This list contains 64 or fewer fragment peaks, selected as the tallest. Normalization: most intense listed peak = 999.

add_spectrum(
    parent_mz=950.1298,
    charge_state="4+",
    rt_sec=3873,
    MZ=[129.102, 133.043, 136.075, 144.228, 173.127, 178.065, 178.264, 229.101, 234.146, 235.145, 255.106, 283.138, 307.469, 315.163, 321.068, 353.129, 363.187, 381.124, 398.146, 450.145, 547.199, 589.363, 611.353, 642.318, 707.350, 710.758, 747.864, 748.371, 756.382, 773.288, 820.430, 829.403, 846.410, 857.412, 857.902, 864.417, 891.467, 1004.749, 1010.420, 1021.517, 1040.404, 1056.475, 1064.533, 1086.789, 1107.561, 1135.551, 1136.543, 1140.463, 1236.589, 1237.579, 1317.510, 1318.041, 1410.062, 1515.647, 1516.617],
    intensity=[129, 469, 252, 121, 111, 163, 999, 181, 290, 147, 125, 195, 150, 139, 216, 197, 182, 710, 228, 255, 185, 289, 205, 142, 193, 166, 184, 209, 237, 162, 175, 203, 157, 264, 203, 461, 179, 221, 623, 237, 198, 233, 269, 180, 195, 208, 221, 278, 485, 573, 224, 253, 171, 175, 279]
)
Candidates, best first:
#1 YGC(+57.02)C(+57.02)PMPNAIC(+57.02)C(+57.02)SDHLHC(+57.02)C(+57.02)PQDTVC(+57.02)DLIQ(+0.98)SK | 90%
Theoretical neutral mass: 3796.4999 Da
Bonds covered: 8 of 30
Protein: Progranulin (Grn, P28798)
Protein's organism: Mus musculus
Order not fixed by the main ion series: Y1-C3, C4-M6, P7-D14, H15-D22, T23-V24, C25-D26, S30-K31
Peaks accounted for: 129.102 (y1-18) | 133.043 (imm C(cam)) | 136.075 (imm Y) | 234.146 (y2) | 353.129 (a3) | 363.187 (y3) | 381.124 (b3) | 589.363 (y5) | 846.410 (y7-18) | 864.417 (y7) | 1010.420 (y25^3) | 1056.475 (y17^2) | 1064.533 (y9)

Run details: The sample was taken from Mus musculus. Recorded for this sample: material: kidney; time: adult; extract: 80S ribosome (monosome) proteins. Digestion was done with trypsin. Fragmentation by HCD; spectra measured on Orbitrap Fusion Lumos.